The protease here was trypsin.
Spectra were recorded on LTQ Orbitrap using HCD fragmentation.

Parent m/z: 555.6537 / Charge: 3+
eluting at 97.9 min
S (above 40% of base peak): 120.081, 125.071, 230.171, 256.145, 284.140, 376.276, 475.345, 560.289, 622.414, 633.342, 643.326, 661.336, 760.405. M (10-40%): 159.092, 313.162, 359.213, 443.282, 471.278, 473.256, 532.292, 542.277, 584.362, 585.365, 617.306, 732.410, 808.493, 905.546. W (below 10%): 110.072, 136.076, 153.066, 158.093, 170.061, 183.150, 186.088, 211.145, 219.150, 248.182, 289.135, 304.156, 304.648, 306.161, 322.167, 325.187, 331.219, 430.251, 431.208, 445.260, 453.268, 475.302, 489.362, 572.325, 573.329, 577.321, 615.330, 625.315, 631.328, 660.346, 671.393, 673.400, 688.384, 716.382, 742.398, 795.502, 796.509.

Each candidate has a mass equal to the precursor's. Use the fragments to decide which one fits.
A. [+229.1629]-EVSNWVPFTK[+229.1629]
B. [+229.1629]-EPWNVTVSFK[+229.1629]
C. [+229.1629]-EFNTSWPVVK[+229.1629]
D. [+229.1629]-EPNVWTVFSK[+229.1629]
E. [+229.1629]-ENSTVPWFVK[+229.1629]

Answer E: [+229.1629]-ENSTVPWFVK[+229.1629].

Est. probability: 0.99
Fragment annotation: 120.08: imm. F, 159.09: imm. W, 230.17: intact tag, 256.15: internal-PW-CO, 284.14: internal-PW, 331.22: a1, 359.21: b1, 376.28: y1, 431.21: internal-PWF, 445.26: a2, 473.26: b2, 475.35: y2, 532.29: a3, 542.28: b3-H2O, 560.29: b3, 622.41: y3, 633.34: a4, 643.33: b4-H2O, 661.34: b4, 732.41: a5, 742.40: b5-H2O, 760.41: b5, 808.49: y4, 905.55: y5